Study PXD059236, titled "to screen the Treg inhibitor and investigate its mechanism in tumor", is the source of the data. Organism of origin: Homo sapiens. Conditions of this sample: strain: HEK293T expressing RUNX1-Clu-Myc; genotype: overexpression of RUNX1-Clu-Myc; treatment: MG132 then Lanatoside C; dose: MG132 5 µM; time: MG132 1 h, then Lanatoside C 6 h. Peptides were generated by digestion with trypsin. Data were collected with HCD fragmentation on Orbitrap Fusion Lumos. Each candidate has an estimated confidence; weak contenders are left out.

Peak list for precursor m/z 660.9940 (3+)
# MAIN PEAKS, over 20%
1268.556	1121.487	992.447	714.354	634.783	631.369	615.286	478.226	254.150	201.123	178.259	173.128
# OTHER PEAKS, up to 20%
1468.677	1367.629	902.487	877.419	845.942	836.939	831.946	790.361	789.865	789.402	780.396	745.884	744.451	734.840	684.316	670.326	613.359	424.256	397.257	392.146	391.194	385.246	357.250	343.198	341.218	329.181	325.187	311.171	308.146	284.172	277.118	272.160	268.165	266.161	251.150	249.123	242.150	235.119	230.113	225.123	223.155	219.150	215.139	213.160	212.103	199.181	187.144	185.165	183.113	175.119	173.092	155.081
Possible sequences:
- ATVLQTVFEDYVHSSER (99%)
Modified residues: none
Precursor mass error: +0.7 ppm
Bonds covered: 14 of 16
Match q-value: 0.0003
Protein match: ATP-dependent DNA helicase DDX31 (DDX31, Q9H8H2)
Protein positions: 690-706
Stretches of unproven order: A1-T2, S15-E16
What each peak is: 155.081 b2-H2O; 173.092 b2; 173.128 int TV-CO; 175.119 y1; 183.113 int TV-H2O; 185.165 int VL-CO; 201.123 int TV; 212.103 int QT-H2O; 213.160 int VL; 230.113 int QT; 242.150 int LQ; 249.123 int FE-CO; 254.150 b3-H2O; 272.160 b3; 277.118 int FE; 308.146 y5++; 311.171 int QTV-H2O; 325.187 int LQT-H2O; 329.181 int QTV; 341.218 int VLQ; 343.198 int LQT; 357.250 a4; 385.246 b4; 391.194 y3; 392.146 int FED; 478.226 y4; 615.286 y5; 634.783 y10++; 684.316 y11++; 714.354 y6; 734.840 y12++; 789.865 y13-H2O++; 790.361 y13-NH3++; 877.419 y7; 992.447 y8; 1121.487 y9; 1268.556 y10; 1367.629 y11; 1468.677 y12